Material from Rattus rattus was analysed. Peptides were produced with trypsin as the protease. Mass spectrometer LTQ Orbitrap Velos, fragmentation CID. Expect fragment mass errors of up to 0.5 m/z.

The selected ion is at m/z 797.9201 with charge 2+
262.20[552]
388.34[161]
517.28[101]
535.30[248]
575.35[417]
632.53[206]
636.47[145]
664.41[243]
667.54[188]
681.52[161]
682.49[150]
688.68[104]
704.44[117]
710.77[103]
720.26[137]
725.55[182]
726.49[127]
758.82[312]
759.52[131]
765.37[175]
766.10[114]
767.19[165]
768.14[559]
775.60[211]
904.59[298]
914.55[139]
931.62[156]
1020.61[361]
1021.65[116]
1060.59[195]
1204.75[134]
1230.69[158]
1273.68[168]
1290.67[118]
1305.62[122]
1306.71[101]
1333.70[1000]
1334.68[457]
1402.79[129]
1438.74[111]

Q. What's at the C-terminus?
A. The residue is arginine (R).

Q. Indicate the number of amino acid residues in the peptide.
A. Residues: 11.

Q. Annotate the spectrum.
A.
1333.70: b9
262.20: y2
1334.68: b9 iso1
575.35: y5
1020.61: b6
535.30: b2
664.41: b3
775.60: y7
1060.59: y9
667.54: b9++
388.34: y7++
931.62: y8
636.47: a3
914.55: y8-NH3
1204.75: b8
1402.79: b10-H2O
704.44: y6
1021.65: b6 iso1
517.28: b2-H2O

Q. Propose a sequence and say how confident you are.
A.
1) [iTRAQ8plex]-TEERAELAESR (99%)

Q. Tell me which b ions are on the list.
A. b2, b3, b6, b8 and b9.

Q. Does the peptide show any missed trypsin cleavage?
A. 1 altogether: after R4.